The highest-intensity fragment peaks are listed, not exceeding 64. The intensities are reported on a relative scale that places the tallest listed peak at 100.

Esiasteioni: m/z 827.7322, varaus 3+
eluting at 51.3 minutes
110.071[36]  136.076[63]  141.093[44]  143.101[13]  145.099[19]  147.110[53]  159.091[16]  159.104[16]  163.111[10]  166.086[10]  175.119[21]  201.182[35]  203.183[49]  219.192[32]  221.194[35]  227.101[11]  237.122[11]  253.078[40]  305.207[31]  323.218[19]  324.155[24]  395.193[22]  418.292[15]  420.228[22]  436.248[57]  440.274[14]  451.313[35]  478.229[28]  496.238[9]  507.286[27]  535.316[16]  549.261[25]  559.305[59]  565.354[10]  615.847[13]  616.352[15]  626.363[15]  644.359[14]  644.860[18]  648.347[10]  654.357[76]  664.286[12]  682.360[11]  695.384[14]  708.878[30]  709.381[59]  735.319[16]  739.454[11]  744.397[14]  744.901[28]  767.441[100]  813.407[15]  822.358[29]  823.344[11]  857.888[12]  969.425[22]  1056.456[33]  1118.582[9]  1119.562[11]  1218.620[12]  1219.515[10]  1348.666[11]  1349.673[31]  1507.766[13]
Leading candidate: (itraq8)-MAFIPPEATYSFSADETGSR
Posterior probability: 99%
Other possibilities: nothing close
Chemical formula: C103[13C]7H165N26[15N]O36S | Theoretical neutral mass: 2480.1836 Da | Precursor error: -3.6 ppm | Matched intensity: 37% | Backbone bonds with an ion: 13 of 19 | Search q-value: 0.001 | Protein: Serine aminopeptidase S33 domain-containing protein (C7M84_023775, A0A423U2U2) | Residues: 26-45 | Species: Penaeus vannamei | Observed mass: 2480.175 Da | Stretches of unproven order: P5-T9, T17-S19
Marked peaks:
110.071[36](?)  136.076[63](immonium Y)  141.093[44](?)  143.101[13](?)  145.099[19](?)  147.110[53](?)  159.091[16](?)  159.104[16](?)  163.111[10](?)  166.086[10](?)  175.119[21](y1+)  201.182[35](?)  203.183[49](?)  219.192[32](?)  221.194[35](?)  227.101[11](?)  237.122[11](?)  253.078[40](?)  305.207[31](?)  323.218[19](?)  324.155[24](int(PPE))  395.193[22](int(PPEA))  418.292[15](?)  420.228[22](y4+)  436.248[57](b1+)  440.274[14](?)  451.313[35](?)  478.229[28](?)  496.238[9](int(PPEAT))  507.286[27](b2+)  535.316[16](?)  549.261[25](y5+)  559.305[59](?)  565.354[10](?)  615.847[13](?)  616.352[15](?)  626.363[15](a3+)  644.359[14](?)  644.860[18](?)  648.347[10](?)  654.357[76](b3+)  664.286[12](y6+)  682.360[11](?)  695.384[14](?)  708.878[30](?)  709.381[59](?)  735.319[16](y7+)  739.454[11](?)  744.397[14](?)  744.901[28](?)  767.441[100](b4+)  813.407[15](?)  822.358[29](y8+)  823.344[11](?)  857.888[12](y16++)  969.425[22](y9+)  1056.456[33](y10+)  1118.582[9](?)  1119.562[11](?)  1218.620[12](?)  1219.515[10](y11+)  1348.666[11](?)  1349.673[31](?)  1507.766[13](?)

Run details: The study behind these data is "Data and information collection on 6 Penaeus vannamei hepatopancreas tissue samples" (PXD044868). The sample analysed here came from Penaeus vannamei. The sample: material: hepatopancreas; treatment: white spot syndrome virus infection; time: 12 h post infection. Protease for the digest: trypsin. The data come from Q Exactive HF.